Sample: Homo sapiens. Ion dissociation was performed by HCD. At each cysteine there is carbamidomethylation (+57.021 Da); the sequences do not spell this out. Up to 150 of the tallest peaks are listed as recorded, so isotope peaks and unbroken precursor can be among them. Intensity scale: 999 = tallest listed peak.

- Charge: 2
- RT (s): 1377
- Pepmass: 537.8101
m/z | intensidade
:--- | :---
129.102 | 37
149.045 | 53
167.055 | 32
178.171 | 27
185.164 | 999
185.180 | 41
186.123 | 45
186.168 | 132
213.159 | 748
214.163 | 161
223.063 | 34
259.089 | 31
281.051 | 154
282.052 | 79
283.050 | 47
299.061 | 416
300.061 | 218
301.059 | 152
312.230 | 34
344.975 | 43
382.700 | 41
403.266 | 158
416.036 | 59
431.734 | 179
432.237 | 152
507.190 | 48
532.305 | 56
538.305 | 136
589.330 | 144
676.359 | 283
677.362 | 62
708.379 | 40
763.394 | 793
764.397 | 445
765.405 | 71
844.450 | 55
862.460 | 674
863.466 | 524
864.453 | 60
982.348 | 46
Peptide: VLVSSGEGKAK
Reliability: 0.99
Monoisotopic mass: 1073.6081 Da; Mass error: -2.3 ppm; Cleavages seen: 6 of 10; Observed mass: 1073.606 Da
Interpreted peaks: a2 185.16, y8 763.39, b2 213.16, y9 862.46, y9 13C 863.47, y8 13C 764.40, y7 676.36, y9^2 431.73, b2 13C 214.16, y4 403.27, y9^2 13C 432.24, y6 589.33, a2 13C 186.17, y8 13C2 765.41, y7 13C 677.36, y5 532.31, y9-18 844.45, int. GK 186.12, y1-18 129.10, b3 312.23